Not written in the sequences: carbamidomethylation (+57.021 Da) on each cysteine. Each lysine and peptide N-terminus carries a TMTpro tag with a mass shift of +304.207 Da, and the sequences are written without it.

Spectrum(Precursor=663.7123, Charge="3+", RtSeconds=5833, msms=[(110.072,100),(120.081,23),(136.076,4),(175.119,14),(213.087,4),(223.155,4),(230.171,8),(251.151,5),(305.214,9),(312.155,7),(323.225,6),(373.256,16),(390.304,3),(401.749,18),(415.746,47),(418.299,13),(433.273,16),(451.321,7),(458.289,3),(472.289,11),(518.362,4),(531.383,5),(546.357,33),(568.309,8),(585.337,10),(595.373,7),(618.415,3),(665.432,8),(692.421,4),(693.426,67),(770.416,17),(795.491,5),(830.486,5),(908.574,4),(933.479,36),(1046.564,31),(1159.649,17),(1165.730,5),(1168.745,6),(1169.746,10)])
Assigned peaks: H immonium = 110.072, F immonium = 120.081, Y immonium = 136.076, y1 = 175.119, int(PD) = 213.087, int(HL-CO) = 223.155, int(HL) = 251.151, cleaved tag = 305.214, int(PDV) = 312.155, y3 = 373.256, b4²⁺ = 415.746, b1 = 433.273, b5²⁺ = 472.289, a2 = 518.362, b2 = 546.357, y5-NH3 = 568.309, y5 = 585.337, a3 = 665.432, b3 = 693.426, y7 = 770.416, b4 = 830.486, y8 = 933.479, y9 = 1046.564, y10 = 1159.649
Suggested sequence: QLFHLIYGQPDVVR
ID confidence: 0.99
Other candidates: nothing close
Chemical formula: C87[13C]7H146N22[15N]2O23; Mass error: -0.9 ppm; Intensity explained: 82%; Backbone bonds with an ion: 10 of 13; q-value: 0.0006; Protein match: Neurobeachin-like protein 2 (NBEAL2, Q6ZNJ1); Residues: 1263-1276; Taxon: Homo sapiens; Stretches of unproven order: G8-Q9, P10-D11
Likely also present: LLSISGK (2+), giving y1 = 451.321, b2 = 531.383, y3 = 595.373, b3 = 618.415, y5 = 795.491, y6 = 908.574

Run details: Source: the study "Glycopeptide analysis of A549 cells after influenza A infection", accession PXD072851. Recorded for this sample: organism: Homo sapiens; influenza A virus; strain: A549; material: cells; fraction: F14. The proteins were cleaved with trypsin. Fragmentation type: HCD.